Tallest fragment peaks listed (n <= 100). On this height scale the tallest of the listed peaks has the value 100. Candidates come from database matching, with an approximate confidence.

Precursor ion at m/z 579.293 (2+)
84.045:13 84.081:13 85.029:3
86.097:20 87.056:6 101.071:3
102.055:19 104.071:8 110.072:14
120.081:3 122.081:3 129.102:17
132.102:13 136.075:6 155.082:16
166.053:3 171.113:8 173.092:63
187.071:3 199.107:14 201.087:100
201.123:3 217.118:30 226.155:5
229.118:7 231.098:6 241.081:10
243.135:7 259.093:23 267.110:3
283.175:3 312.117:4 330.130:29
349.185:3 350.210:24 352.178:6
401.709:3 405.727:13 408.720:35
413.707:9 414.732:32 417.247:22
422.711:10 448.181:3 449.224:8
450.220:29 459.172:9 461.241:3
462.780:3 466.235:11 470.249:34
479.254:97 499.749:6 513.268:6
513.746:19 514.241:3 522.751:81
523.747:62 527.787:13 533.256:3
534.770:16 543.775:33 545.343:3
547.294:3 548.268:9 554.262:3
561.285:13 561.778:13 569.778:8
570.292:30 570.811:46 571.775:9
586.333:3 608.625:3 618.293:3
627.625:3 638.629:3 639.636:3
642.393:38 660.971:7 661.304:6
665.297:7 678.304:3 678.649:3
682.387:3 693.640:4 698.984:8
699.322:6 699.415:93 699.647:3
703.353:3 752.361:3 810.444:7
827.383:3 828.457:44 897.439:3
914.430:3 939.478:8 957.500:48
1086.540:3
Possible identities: {"AEEEGPKREL": "99%"}
Calculated monoisotopic mass: 1156.5724 Da
Intensity explained: 60%
Bonds covered: 9 of 9
Protein match: Ribosome quality control complex subunit TCF25 (TCF25, Q9BQ70)
Residues: 34-43
Taxon: Homo sapiens
Neutral mass: 1156.571 Da
Order not fixed by the main ion series: none
Explained peaks: b2 = 201.087; y8++ = 479.254; y6 = 699.415; a2 = 173.092; y8 = 957.500; y7 = 828.457; y5 = 642.393; y8-H2O++ = 470.249; y9++ = 543.775; y7++ = 414.732; p-H2O++ = 570.292; b3 = 330.130; y6++ = 350.210; internal-EE = 259.093; y3 = 417.247; imm(L/I) = 86.097; b9++ = 513.746; imm(E) = 102.055; y9-H2O++ = 534.770; internal-GP = 155.082; imm(E-H2O) = 84.045; imm(K-NH3) = 84.081; y7-H2O++ = 405.727; y1 = 132.102; internal-EE-H2O = 241.081; b4 = 459.172; b8++ = 449.224; y2-H2O = 243.135; y7-H2O = 810.444; internal-EE-CO = 231.098; internal-PK = 226.155; b3-H2O = 312.117; y4 = 545.343; internal-GPK = 283.175; b8 = 897.439; y6-NH3 = 682.387; y9 = 1086.540; internal-EG = 187.071

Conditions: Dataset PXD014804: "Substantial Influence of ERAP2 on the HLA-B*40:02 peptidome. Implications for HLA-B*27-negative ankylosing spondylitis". The biological material was derived from Homo sapiens. Conditions of this sample: strain: HMy2.C1R transfected with HLA-B*40:02; material: B lymphoblastoid cells; extract: HLA class I-bound peptides (W6/32 immunoaffinity, acid elution). These peptides were analyzed without prior protease digestion. Data were collected with HCD fragmentation on Q Exactive.